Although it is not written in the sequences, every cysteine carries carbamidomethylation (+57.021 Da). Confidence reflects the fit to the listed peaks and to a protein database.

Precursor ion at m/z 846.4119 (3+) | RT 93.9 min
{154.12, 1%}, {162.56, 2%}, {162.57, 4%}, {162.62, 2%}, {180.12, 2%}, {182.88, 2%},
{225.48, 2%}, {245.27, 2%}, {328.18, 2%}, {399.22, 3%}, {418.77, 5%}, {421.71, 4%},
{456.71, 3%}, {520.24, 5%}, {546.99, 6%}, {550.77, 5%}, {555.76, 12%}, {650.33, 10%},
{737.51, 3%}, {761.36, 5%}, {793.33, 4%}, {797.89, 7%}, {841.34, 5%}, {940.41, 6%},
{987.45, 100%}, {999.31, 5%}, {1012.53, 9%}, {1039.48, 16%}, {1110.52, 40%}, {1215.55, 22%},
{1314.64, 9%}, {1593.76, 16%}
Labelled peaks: 399.22 (internal AIVD); 421.71 (b7-H3PO4++); 520.24 (b8++); 550.77 (y9++); 555.76 (b9++); 761.36 (y6); 793.33 (b6); 940.41 (b7); 987.45 (y8); 1012.53 (b9-H3PO4); 1039.48 (b8); 1110.52 (b9); 1215.55 (y10); 1314.64 (y11)
Best hit: IRS[Phospho]QNNFVAIVDLPEGEHQYK - 90%
PTMs: phosphorylation on S3
Calculated mass: 2536.2112 Da
Mass error: +1.1 ppm
Neutral mass: 2536.214 Da
Cleavage: one end was not made by the enzyme
Order taken from the database: I1-N6, P14-E15, G16-K21

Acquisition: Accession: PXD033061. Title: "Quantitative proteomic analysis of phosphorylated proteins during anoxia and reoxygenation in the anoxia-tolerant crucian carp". The sample originates from Carassius carassius. Sample details: material: brain; extract: phosphopeptides (TiO2 enrichment). Digestion of the proteins employed trypsin. Acquired on Q Exactive.